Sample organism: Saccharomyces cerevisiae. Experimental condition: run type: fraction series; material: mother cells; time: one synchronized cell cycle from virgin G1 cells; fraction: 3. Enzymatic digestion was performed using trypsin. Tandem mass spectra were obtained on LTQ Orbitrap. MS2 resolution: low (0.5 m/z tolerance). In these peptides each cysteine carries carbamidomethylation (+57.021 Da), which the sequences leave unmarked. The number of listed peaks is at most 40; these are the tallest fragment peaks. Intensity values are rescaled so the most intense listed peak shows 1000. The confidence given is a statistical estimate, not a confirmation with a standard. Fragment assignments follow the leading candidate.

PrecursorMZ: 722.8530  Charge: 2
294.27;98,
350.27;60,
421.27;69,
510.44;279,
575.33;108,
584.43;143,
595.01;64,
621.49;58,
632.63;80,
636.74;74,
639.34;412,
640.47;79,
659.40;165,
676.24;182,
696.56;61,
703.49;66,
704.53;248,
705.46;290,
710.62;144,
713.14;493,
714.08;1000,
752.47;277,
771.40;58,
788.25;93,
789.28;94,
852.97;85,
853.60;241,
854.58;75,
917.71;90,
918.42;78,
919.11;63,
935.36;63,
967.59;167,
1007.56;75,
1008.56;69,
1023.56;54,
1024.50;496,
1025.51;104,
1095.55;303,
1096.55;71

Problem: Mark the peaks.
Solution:
- 294.27: y2
- 510.44: y4
- 639.34: y5
- 752.47: y6
- 853.60: y7
- 967.59: y8
- 1024.50: y9
- 1095.55: y10
- 350.27: b3
- 421.27: b4
- 935.36: b9
- 621.49: y5-H2O
- 1007.56: y9-NH3
- 575.33: b6-NH3
- 676.24: b7-NH3
- 788.25: b8-H2O
- 789.28: b8-NH3
- 918.42: b9-NH3
- 714.08: prec-H2O++
- 640.47: y5 isotope
- 854.58: y7 isotope
- 1025.51: y9 isotope
- 1096.55: y10 isotope

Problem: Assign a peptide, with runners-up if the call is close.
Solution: {"YGEAGNTIESELR(+6)": "99%"}

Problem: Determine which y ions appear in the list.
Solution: y2, y4, y5, y6, y7, y8, y9 and y10.

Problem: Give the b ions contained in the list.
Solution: b3, b4 and b9.

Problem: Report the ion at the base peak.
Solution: m/z 714.08 represents prec-H2O++, namely the whole peptide after loss of water.